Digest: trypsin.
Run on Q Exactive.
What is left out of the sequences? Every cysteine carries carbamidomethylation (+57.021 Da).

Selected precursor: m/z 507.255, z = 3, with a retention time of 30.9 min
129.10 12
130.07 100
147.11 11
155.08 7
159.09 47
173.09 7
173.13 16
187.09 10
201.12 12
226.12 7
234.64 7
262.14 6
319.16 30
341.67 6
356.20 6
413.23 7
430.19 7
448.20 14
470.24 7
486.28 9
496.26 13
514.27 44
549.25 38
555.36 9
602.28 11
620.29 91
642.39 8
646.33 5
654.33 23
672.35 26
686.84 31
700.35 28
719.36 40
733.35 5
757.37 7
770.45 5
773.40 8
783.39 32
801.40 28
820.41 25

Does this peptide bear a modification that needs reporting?
No, there is none to report.

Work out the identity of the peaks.
147.11 → y1
262.14 → y2
319.16 → y3
448.20 → y4
549.25 → y5
620.29 → y6
719.36 → y7
820.41 → y8
356.20 → b3
413.23 → b4
514.27 → b5
700.35 → b6
801.40 → b7
129.10 → y1-H2O
430.19 → y4-H2O
602.28 → y6-H2O
496.26 → b5-H2O
341.67 → b6-H2O++
783.39 → b7-H2O
486.28 → a5
773.40 → a7
155.08 → internal-AT-H2O
173.09 → internal-AT
173.13 → internal-TV-CO
201.12 → internal-TV
159.09 → immonium W

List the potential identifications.
RAQGTWTVATEGDK
Match probability: 99%

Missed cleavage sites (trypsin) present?
The enzyme failed to cut after R1, giving a count of 1.

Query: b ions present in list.
b3, b4, b5, b6 and b7.